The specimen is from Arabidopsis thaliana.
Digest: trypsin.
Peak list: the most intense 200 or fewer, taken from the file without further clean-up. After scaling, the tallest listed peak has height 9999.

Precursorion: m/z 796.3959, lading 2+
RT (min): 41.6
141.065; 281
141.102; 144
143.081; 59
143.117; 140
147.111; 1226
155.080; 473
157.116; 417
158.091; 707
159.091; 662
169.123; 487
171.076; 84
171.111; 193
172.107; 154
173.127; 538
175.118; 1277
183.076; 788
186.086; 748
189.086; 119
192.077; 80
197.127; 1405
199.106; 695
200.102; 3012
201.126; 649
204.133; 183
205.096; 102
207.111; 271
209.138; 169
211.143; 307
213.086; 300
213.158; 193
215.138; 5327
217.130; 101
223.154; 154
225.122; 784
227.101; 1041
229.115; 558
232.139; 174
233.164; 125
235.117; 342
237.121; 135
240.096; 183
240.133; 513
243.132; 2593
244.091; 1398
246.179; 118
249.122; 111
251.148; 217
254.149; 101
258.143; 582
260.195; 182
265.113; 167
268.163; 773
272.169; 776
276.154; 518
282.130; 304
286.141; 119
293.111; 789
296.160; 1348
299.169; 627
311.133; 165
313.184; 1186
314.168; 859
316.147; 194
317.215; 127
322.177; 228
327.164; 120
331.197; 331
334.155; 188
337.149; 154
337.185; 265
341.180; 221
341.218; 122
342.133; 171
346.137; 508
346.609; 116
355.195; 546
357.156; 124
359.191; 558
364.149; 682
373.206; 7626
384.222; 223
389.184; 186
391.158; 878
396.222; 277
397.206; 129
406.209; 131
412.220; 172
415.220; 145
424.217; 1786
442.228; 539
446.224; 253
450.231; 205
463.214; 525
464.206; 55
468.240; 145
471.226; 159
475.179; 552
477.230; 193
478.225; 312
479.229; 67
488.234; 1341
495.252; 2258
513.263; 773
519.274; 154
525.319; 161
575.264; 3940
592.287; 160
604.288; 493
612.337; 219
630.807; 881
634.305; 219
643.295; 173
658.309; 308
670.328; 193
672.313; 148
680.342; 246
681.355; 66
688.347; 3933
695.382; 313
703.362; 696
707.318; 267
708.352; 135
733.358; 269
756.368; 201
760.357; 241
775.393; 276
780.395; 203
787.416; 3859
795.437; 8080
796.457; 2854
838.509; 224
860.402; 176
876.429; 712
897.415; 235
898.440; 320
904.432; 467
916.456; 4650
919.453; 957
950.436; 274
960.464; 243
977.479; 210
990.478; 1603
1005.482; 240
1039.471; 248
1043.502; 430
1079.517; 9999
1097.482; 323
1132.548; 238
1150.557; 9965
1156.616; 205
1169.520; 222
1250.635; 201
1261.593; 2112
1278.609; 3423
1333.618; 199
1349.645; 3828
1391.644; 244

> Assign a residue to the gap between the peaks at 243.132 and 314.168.
The two peaks differ by 71.036; this matches alanine (A), residue mass 71.037.

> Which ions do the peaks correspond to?
147.111 y1, 276.154 y2, 373.206 y3, 488.234 y4, 575.264 y5, 688.347 y6, 787.416 y7, 916.456 y8, 1079.517 y9, 1150.557 y10, 1278.609 y11, 1349.645 y12, 243.132 b2, 314.168 b3, 442.228 b4, 513.263 b5, 904.432 b8, 258.143 y2-H2O, 355.195 y3-H2O, 670.328 y6-H2O, 898.440 y8-H2O, 1132.548 y10-H2O, 1261.593 y11-NH3, 630.807 y11-H2O²⁺, 225.122 b2-H2O, 296.160 b3-H2O, 424.217 b4-H2O, 495.252 b5-H2O, 658.309 b6-H2O, 215.138 a2, 172.107 int(AQ-CO), 199.106 int(PE-CO), 200.102 int(AQ), 213.086 int(DP), 213.158 int(VL), 227.101 int(PE), 229.115 int(EV), 293.111 int(YE), 313.184 int(LAQ), 316.147 int(LSD), 346.137 int(AYE-H2O), 364.149 int(AYE), 384.222 int(LAQA), 463.214 int(AYEV)

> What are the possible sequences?
* ELAQAYEVLSDPEK - high, 99%

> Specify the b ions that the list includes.
b2, b3, b4, b5 and b8.

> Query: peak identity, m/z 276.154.
The signal at m/z 276.154 is annotated y2: the last 2 residues (EK), charge 1+.